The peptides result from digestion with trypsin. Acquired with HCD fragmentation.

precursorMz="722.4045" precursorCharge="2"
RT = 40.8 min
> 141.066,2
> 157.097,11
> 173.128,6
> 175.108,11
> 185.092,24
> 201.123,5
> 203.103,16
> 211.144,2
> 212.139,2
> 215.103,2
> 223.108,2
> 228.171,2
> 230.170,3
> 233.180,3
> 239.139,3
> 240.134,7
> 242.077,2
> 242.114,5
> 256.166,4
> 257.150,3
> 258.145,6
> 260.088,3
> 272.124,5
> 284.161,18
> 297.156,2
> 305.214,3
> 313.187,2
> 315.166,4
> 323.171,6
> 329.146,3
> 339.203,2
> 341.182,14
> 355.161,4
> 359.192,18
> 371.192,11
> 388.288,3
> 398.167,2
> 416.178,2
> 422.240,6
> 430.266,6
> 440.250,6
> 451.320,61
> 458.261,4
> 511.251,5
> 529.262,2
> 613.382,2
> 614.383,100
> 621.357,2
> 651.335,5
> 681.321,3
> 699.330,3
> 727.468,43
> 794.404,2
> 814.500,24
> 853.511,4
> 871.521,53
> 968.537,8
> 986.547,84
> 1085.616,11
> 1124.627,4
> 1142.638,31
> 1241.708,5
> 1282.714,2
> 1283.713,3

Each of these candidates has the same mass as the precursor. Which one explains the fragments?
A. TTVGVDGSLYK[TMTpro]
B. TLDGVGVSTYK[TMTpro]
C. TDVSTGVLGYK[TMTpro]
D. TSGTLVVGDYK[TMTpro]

Candidate A.

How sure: 99%
Annotation: 614.38 [y2], 986.55 [y6], 451.32 [y1], 871.52 [y5], 727.47 [y3], 1142.64 [y8], 185.09 [b2-H2O], 814.50 [y4], 284.16 [b3-H2O], 359.19 [b4], 203.10 [b2], 341.18 [b4-H2O], 1085.62 [y7], 157.10 [int(VG)], 175.11 [a2], 371.19 [int(VGVD)], 968.54 [y6-H2O], 240.13 [int(TVG-H2O)], 440.25 [b5-H2O], 173.13 [int(TV-CO)], 258.15 [int(TVG)], 430.27 [a5], 272.12 [int(GVD)], 201.12 [int(TV)], 1241.71 [y9], 1124.63 [y8-H2O], 256.17 [int(VGV)], 458.26 [b5], 853.51 [y5-H2O], 260.09 [int(DGS)], 305.21 [intact tag], 699.33 [b8-H2O], 329.15 [int(GVDG)], 621.36 [y9++], 242.08 [int(DGS-H2O)], 215.10 [int(VD)]